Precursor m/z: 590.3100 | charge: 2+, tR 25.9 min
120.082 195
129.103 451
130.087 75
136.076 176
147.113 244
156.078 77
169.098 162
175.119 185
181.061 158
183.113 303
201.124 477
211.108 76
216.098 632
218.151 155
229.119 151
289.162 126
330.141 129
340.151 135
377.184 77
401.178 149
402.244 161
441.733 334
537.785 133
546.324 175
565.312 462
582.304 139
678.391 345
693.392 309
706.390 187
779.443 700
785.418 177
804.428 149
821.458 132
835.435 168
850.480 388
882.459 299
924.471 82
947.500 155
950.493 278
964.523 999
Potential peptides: {"SQNATLYLNR": "99%"}
Modifications: none
Theoretical neutral mass: 1178.6044 Da
Share of listed intensity explained: 48%
Species: Homo sapiens
Precursor neutral mass: 1178.605 Da
Stretches of unproven order: S1-Q2
Matched peaks: {"136.076": "Y immonium", "175.119": "y1", "216.098": "b2", "289.162": "y2", "330.141": "b3", "401.178": "b4", "402.244": "y3", "537.785": "y9-H2O++", "565.312": "y4", "678.391": "y5", "779.443": "y6", "850.480": "y7", "947.500": "y8-NH3", "964.523": "y8"}

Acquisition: The sample analysed here came from Homo sapiens. Ion dissociation was performed by HCD.